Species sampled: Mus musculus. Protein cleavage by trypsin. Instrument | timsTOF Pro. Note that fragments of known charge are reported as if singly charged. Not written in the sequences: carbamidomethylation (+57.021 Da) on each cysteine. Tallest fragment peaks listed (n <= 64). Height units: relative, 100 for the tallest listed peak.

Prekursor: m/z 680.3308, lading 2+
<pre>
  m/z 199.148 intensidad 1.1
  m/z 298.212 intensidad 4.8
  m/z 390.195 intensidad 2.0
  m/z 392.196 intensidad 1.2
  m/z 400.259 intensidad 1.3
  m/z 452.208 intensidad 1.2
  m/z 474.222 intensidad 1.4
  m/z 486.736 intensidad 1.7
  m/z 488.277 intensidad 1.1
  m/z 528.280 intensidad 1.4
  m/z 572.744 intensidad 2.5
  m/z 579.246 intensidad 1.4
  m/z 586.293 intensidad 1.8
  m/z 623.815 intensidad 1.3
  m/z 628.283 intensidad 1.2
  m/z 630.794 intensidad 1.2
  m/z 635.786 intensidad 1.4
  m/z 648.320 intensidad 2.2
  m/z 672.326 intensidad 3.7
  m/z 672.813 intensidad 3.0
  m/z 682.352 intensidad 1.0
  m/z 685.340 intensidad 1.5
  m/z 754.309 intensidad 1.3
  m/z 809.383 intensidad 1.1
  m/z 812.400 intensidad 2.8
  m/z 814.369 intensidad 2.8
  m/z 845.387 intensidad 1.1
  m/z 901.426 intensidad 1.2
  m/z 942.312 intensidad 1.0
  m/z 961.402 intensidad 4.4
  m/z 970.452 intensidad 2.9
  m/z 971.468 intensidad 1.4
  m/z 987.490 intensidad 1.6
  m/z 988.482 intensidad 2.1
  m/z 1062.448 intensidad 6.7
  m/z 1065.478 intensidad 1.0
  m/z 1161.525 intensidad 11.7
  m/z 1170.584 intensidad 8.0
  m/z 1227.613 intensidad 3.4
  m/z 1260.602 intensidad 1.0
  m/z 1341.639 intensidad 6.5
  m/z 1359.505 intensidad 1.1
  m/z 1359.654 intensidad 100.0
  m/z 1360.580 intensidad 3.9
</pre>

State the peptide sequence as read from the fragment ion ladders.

The neutral mass calculated from the precursor m/z 680.3308 and charge 2+ is 1358.647 Da.

y series, read from the C-terminus, starting from water plus a proton (19.018):
y(n) 390.195: +371.177 = an unread stretch
y(n) 685.340: +295.145 = an unread stretch
y(n) 814.369: +129.029 = E
y(n) 961.402: +147.033 = M(+15.99)
y(n) 1062.448: +101.046 = T
y(n) 1161.525: +99.077 = V
y(n) 1260.602: +99.077 = V
Step from the final y ion to the whole peptide (MH+): 99.05 = V

The b series is read from the N-terminus and starts from a proton (1.007):
b2 199.148: +198.141 = perhaps V + V
b3 298.212: +99.064 = V
b(n) 812.400: +514.188 = an unread stretch
b(n) 970.452: +158.052 = a gap consistent with A + S, or G + T
b(n) 1170.584: +200.132 = a gap consistent with L/I + S, or T + V
b(n) 1227.613: +57.029 = G
MH+ - H2O - last b ion: 114.03 = N

b 812.400 plus y 685.340 differs from the neutral mass plus two protons by 137.08 = H

So far the sequence reads VVVTM(ox)EH[158.052 Da][200.132 Da]GN, with masses in place of the unread parts.

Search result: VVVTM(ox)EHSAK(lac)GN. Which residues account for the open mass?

SA accounts for the 158.052 gap (calc. 158.069).
K(lac) accounts for the 200.132 gap (calc. 200.116).
Peptide mass: 1358.650 Da (calculated).

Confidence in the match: probable
Peaks accounted for: [(199.148, "b2"), (298.212, "b3"), (390.195, "y3"), (528.280, "b5-H2O"), (572.744, "y10-NH3++"), (630.794, "y11++"), (685.340, "y6"), (812.400, "b7"), (814.369, "y7"), (961.402, "y8"), (970.452, "b9"), (1062.448, "y9"), (1161.525, "y10"), (1170.584, "b10"), (1227.613, "b11"), (1260.602, "y11"), (1359.654, "precursor")]